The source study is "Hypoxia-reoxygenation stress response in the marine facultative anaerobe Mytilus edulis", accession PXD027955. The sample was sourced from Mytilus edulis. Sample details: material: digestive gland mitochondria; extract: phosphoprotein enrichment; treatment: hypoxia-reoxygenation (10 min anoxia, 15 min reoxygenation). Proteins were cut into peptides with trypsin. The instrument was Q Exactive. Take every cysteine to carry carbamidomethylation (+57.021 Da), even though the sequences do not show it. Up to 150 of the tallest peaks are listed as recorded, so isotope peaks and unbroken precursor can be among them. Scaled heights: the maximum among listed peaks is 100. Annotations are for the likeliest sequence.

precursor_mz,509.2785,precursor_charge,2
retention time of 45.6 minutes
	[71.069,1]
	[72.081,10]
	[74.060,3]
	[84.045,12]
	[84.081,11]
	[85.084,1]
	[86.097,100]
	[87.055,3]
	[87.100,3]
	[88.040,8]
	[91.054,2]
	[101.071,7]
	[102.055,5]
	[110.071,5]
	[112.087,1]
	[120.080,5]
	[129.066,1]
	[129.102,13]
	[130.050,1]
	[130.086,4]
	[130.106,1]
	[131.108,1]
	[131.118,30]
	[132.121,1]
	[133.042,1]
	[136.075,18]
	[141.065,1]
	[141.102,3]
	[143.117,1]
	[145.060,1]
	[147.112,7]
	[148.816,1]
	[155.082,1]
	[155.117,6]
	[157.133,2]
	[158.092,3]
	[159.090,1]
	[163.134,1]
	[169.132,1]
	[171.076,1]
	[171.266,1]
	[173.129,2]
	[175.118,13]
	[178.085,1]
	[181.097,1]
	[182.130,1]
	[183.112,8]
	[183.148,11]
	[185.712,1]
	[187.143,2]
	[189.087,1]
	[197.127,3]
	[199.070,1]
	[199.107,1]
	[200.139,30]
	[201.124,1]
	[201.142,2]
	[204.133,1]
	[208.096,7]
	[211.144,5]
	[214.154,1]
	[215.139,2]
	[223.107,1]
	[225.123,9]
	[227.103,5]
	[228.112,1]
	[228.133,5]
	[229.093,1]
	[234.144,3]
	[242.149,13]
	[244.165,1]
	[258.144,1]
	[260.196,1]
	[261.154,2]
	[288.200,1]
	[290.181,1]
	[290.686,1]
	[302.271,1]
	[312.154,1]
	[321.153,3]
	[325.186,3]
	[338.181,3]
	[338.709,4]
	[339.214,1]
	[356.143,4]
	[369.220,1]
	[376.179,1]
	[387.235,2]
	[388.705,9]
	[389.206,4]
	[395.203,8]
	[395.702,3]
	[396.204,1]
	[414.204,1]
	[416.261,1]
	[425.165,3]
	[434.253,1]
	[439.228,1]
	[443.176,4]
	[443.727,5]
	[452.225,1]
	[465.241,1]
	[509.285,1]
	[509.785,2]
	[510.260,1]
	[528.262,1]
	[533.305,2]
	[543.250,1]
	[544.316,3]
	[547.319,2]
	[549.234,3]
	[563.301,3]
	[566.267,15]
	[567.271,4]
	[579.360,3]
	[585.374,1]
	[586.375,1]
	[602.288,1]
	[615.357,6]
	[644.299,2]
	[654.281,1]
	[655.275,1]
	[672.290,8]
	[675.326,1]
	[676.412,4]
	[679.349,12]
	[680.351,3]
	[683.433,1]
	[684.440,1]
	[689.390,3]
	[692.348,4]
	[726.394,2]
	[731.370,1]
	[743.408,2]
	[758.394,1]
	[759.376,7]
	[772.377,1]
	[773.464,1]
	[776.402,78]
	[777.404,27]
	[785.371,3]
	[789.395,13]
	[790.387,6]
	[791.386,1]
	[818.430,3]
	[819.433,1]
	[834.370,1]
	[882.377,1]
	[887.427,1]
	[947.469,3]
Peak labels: 175.118 is y1; 338.181 is y2; 452.225 is y3; 566.267 is y4; 679.349 is y5; 776.402 is y6; 388.705 is y6^2+; 242.149 is b2; 158.092 is y1-NH3; 321.153 is y2-NH3; 759.376 is y6-NH3; 887.427 is y7-NH3; 225.123 is b2-NH3; 214.154 is a2; 183.148 is internal PL-CO; 200.139 is internal LN-CO; 211.144 is internal PL; 228.133 is internal LN; 229.093 is internal NN; 325.186 is internal PLN; 439.228 is internal PLNN; 602.288 is internal PLNNY; 84.045 is imm Q-NH3; 86.097 is imm L/I; 87.055 is imm N; 101.071 is imm Q; 112.087 is imm R-NH3; 136.075 is imm Y; 87.100 is imm L/I M+1; 201.142 is internal LN-CO M+1; 389.206 is y6^2+ M+1; 567.271 is y4 M+1; 680.351 is y5 M+1; 777.404 is y6 M+1
Sequence: LQPLNNYR
Confidence: firm
Runners-up: -
Modifications: none | Monoisotopic mass: 1016.5403 Da | Precursor error: +2.1 ppm | Taxon: Mytilus edulis | Neutral mass: 1016.542 Da | Residues whose order the peaks leave open: L1-Q2